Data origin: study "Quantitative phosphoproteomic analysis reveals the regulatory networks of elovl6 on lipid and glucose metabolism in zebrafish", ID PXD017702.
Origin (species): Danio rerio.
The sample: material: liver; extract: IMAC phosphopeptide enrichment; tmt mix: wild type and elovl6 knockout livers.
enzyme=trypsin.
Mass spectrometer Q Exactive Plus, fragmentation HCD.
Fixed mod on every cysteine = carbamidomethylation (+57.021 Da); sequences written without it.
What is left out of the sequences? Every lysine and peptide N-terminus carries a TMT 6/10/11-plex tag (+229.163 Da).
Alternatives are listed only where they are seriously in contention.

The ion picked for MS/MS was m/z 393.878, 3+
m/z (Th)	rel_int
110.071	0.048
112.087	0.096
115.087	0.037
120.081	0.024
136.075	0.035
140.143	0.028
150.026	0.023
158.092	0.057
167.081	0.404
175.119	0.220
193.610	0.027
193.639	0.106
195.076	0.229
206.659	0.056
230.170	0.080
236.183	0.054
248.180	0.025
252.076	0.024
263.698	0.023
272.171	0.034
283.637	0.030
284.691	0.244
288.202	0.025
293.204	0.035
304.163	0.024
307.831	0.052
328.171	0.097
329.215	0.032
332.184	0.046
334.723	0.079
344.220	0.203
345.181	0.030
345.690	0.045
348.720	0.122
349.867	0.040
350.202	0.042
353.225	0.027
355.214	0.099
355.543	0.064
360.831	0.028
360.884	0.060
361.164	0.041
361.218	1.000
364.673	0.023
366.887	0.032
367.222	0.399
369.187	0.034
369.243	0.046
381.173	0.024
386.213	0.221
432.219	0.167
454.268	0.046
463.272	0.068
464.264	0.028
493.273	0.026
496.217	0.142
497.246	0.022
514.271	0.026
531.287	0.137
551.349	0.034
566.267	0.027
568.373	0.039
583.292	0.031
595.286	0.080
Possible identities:
1. RLS[+79.9663]QPNR, 99%
Modified residues: phosphorylation on S3
Elemental formula: C43[13C]4H84N16[15N]O16P
Calculated monoisotopic mass: 1178.6124 Da
Explained intensity: 41%
Cleavages seen: 4 of 6
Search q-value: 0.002
Protein match: Protein WWC3 (wwc3, A2RUW9)
Organism: Danio rerio
Neutral mass: 1178.612 Da
Order taken from the database: L2-S3, P5-N6
Interpreted peaks:
361.218 → p-H3PO4³⁺
284.691 → b3-H3PO4²⁺
386.213 → y3
175.119 → y1
348.720 → b4-H3PO4²⁺
193.639 → b1²⁺
112.087 → immonium R-NH3
230.170 → intact tag
158.092 → y1-NH3
454.268 → b6-H3PO4²⁺
568.373 → b3-H3PO4
369.187 → y3-NH3
583.292 → y5-H3PO4
193.610 → y3²⁺
514.271 → y4
497.246 → y4-NH3